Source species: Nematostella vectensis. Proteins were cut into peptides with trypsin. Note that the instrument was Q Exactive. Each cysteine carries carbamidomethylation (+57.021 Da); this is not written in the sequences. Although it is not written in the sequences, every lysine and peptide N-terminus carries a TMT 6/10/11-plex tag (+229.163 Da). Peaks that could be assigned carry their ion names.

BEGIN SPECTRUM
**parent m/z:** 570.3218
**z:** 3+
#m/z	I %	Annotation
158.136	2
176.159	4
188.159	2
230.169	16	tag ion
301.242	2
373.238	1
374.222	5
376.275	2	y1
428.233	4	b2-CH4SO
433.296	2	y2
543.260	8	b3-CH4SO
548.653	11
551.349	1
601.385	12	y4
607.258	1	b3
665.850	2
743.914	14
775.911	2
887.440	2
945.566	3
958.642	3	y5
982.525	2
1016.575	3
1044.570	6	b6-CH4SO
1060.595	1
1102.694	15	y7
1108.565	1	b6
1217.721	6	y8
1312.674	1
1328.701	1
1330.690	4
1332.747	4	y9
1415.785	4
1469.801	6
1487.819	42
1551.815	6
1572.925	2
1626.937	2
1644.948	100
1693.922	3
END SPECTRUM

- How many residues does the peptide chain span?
  10 residues in total.

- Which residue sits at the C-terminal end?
  Lysine, symbol K.

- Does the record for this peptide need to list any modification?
  Yes (oxidation on M1).

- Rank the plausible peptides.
  M[Oxidation]DDGSKPAGK, secure

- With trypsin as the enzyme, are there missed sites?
  No site was missed.

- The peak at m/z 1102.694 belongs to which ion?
  The peak at m/z 1102.694 belongs to y7, i.e. the last 7 residues (GSKPAGK), charge 1+.